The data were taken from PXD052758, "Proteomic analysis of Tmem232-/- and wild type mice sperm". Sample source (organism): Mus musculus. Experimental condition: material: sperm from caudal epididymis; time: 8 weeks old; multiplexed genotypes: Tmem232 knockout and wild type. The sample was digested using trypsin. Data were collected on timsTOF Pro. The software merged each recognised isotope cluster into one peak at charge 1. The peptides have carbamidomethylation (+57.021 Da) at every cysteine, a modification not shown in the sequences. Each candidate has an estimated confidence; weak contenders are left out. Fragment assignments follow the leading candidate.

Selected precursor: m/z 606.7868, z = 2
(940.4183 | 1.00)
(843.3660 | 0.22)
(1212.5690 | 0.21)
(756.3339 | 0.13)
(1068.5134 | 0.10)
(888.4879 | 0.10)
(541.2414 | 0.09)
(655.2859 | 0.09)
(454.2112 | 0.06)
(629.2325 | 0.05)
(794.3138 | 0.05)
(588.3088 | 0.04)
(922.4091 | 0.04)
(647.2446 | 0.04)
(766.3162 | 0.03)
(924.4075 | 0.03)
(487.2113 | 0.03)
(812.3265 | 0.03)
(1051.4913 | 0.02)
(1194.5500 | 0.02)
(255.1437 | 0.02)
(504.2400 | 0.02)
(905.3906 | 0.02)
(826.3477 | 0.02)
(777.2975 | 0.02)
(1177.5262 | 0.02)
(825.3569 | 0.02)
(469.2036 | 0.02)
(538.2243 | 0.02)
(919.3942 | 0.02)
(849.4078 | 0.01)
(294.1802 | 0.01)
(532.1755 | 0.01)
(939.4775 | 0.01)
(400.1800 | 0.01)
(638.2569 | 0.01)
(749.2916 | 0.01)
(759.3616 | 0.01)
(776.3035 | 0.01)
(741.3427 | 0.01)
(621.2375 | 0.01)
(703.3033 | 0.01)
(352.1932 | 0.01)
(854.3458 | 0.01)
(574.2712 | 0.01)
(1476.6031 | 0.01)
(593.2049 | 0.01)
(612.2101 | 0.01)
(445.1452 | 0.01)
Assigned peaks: {"y8+": 940.4183, "y7+": 843.3660, "precursor+": 1212.5690, "y6+": 756.3339, "y9+": 1068.5134, "y4+": 541.2414, "y5+": 655.2859, "y3+": 454.2112, "y8-H2O+": 922.4091, "PSTNSC internal": 647.2446, "PSTNS internal": 487.2113, "y9-NH3+": 1051.4913, "b3-H2O+": 255.1437, "y7-H2O+": 825.3569, "b9+": 919.3942, "y2+": 294.1802, "PSTN internal": 400.1800, "y5-NH3+": 638.2569, "b8+": 759.3616, "b4-H2O+": 352.1932}
Candidate sequences:
1. GSKPSTNSCFK (0.99)
Modified residues: only the fixed ones; Calculated monoisotopic mass: 1211.5605 Da; Mass error: -1.2 ppm; Cleavages seen: 8 of 10; Protein: Alpha-1-antitrypsin 1-6 (Serpina1f, Q9DCQ7); Precursor neutral mass: 1211.559 Da; Order taken from the database: G1-S2, F10-K11